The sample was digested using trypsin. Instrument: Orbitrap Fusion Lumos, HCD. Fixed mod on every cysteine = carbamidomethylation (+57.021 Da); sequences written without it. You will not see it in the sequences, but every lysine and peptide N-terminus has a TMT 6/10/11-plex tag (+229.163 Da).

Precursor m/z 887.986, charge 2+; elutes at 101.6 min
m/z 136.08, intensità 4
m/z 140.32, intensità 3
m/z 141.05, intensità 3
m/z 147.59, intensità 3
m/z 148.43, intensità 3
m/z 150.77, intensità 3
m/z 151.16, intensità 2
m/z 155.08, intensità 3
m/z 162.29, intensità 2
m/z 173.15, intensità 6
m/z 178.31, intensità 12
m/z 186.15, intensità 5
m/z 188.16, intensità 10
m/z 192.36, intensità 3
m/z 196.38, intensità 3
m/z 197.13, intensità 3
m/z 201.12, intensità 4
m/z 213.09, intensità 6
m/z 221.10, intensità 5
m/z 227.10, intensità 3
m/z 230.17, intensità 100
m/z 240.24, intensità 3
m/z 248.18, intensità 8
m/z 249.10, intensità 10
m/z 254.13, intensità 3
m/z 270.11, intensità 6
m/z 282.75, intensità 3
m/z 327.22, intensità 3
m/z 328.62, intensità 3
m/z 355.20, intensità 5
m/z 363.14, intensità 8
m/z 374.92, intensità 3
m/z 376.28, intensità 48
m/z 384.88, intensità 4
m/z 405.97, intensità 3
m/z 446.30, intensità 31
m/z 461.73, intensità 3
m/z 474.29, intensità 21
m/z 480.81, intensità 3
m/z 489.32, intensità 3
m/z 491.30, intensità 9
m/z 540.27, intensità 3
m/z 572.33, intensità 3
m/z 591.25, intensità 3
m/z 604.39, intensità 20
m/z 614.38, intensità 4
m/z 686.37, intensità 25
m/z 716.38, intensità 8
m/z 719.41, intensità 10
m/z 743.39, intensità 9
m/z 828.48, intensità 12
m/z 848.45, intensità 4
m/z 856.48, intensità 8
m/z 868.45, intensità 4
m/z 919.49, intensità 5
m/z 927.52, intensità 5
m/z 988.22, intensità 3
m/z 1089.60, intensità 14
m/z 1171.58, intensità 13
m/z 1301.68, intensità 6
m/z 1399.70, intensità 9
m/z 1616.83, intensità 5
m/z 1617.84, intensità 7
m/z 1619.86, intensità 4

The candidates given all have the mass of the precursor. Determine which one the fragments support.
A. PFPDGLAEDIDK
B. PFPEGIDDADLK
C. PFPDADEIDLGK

Option: A; peptide: PFPDGLAEDIDK.

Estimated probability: 0.99
Marked peaks: {"376.28": "y1", "491.30": "y2", "604.39": "y3", "719.41": "y4", "848.45": "y5", "919.49": "y6", "1089.60": "y8", "1301.68": "y10", "327.22": "b1", "474.29": "b2", "686.37": "b4", "743.39": "b5", "856.48": "b6", "927.52": "b7", "1171.58": "b9", "1399.70": "b11", "446.30": "a2", "828.48": "a6", "213.09": "int PD", "270.11": "int PDG", "230.17": "tag ion"}